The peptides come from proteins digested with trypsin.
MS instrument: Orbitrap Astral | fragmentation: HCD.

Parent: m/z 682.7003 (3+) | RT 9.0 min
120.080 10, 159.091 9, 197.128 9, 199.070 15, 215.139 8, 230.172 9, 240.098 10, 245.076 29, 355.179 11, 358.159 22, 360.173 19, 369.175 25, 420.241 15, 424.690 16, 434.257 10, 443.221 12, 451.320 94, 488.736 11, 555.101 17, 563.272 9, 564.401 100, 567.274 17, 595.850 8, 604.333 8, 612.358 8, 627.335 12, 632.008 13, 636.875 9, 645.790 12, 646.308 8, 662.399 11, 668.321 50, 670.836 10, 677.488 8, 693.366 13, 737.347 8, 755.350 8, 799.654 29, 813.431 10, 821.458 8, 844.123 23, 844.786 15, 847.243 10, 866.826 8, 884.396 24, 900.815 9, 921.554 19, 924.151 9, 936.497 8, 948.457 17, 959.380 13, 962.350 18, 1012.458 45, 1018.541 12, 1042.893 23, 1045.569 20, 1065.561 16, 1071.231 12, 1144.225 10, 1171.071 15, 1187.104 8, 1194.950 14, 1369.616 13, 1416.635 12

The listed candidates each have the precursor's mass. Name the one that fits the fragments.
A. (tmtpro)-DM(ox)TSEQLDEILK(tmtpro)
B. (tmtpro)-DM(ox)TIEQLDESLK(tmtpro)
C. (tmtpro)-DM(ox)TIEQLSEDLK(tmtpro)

The answer is (tmtpro)-DM(ox)TSEQLDEILK(tmtpro), option A. b and y ion matches: 11 for A, 5 for B and 5 for C.

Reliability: very strong
Annotation: 564.401: y2; 451.320: y1; 668.321: b3; 1012.458: b6; 884.396: b5; 358.159: internal LDE; 921.554: y5; 567.274: b2; 948.457: b6-CH4SO; 420.241: b1; 1369.616: b9; 755.350: b4; 737.347: b4-H2O; 677.488: y3